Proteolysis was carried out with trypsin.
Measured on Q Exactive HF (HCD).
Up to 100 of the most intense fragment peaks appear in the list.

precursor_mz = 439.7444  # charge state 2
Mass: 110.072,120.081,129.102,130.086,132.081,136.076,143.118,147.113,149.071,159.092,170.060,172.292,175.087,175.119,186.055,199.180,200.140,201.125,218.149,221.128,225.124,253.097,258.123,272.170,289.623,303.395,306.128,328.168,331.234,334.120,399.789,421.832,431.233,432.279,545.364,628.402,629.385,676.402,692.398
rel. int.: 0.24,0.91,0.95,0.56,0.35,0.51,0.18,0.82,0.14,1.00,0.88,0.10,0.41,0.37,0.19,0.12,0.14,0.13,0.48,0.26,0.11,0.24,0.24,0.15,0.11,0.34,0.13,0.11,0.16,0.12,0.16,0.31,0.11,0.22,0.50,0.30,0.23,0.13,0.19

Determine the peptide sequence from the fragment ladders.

The precursor at m/z 439.7444, charge 2+, has a neutral mass of 877.474 Da.

Reading the y ions from the C-terminus, with water plus a proton (19.018) as the start:
y1 147.113: +128.095 = K
y2 218.149: +71.036 = A
y3 331.234: +113.085 = L/I
y4 432.279: +101.045 = T
y5 545.364: +113.085 = L/I
y6 692.398: +147.034 = M(+15.99)
Remainder from the last y ion to MH+: 186.08 = W

The peptide matched here is WM[Oxidation]LTLAK; its mass is calculated as 877.473 Da. Telling L from I takes more than these masses.

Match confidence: 0.99
Fragment matches: 147.113 y1 | 218.149 y2 | 331.234 y3 | 432.279 y4 | 545.364 y5 | 692.398 y6 | 334.120 b2 | 129.102 y1-H2O | 130.086 y1-NH3 | 200.140 y2-H2O | 201.125 y2-NH3 | 628.402 y6-CH4SO | 306.128 a2 | 431.233 precursor-NH3 2+ | 159.092 immonium W